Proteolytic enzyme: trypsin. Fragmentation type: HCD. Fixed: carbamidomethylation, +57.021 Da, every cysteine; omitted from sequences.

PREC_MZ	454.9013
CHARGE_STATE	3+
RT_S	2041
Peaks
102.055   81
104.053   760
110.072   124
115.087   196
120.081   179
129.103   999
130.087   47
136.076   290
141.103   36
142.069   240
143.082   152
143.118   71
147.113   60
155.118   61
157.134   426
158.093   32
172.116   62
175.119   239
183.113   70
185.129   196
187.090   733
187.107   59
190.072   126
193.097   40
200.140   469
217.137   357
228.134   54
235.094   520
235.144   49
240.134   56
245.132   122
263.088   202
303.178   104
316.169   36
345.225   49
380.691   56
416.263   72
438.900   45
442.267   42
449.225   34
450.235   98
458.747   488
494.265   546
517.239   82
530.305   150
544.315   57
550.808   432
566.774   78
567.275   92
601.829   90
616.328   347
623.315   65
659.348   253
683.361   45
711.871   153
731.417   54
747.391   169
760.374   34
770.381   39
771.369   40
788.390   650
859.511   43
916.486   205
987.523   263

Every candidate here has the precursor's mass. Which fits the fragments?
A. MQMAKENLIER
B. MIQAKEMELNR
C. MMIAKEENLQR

C, namely MMIAKEENLQR. Tally of matched b and y ions: 2 for A, 3 for B and 13 for C.

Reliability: 0.99
Peak identities:
104.053 → imm(M)
788.390 → y6
494.265 → y8(2+)
235.094 → a2
458.747 → y7(2+)
200.140 → int AK
550.808 → y9(2+)
157.134 → int IA-CO
217.137 → int MI-CO
616.328 → y10(2+)
987.523 → y8
659.348 → y5
175.119 → y1
916.486 → y7
263.088 → b2
185.129 → int IA
530.305 → y4
245.132 → int MI
303.178 → y2
450.235 → y7-NH3(2+)
102.055 → imm(E)
416.263 → y3
228.134 → int NL
442.267 → int IAKE
771.369 → y6-NH3
770.381 → y6-H2O
316.169 → int MIA
449.225 → p-NH3(3+)
158.093 → y1-NH3